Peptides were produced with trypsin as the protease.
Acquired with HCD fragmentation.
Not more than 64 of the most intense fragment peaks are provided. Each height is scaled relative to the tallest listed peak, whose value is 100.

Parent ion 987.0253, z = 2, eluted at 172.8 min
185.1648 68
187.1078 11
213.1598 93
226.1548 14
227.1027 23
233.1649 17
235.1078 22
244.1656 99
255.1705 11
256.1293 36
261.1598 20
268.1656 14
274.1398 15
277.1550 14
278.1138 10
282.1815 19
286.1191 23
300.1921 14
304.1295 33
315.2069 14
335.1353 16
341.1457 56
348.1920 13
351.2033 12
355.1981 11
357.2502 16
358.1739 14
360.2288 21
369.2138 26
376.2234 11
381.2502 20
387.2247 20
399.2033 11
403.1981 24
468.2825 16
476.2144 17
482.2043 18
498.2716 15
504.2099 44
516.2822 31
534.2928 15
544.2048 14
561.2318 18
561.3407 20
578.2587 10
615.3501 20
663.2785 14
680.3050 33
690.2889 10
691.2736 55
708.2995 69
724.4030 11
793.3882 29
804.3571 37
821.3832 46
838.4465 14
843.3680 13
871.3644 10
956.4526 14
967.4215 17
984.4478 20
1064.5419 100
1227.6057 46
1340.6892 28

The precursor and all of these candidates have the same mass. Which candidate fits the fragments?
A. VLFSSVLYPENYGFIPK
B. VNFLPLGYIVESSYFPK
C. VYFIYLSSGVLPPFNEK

Answer: A
b and y ions matched: 11 for A, 1 for B and 0 for C.

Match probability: 99%
Peak assignments: 185.1648 = a(2); 213.1598 = b(2); 226.1548 = y(2)-H2O; 244.1656 = y(2); 256.1293 = int(SSV-H2O); 274.1398 = int(SSV); 282.1815 = int(SVL-H2O); 300.1921 = int(SVL); 335.1353 = int(NYG); 341.1457 = int(PEN); 348.1920 = int(LFS); 357.2502 = y(3); 360.2288 = b(3); 376.2234 = int(VLY); 387.2247 = int(SSVL); 482.2043 = int(NYGF); 504.2099 = int(YPEN); 516.2822 = b(5)-H2O; 534.2928 = b(5); 561.2318 = int(PENYG); 561.3407 = y(5); 615.3501 = b(6)-H2O; 708.2995 = int(PENYGF); 724.4030 = y(6); 838.4465 = y(7); 1064.5419 = y(9); 1227.6057 = y(10); 1340.6892 = y(11)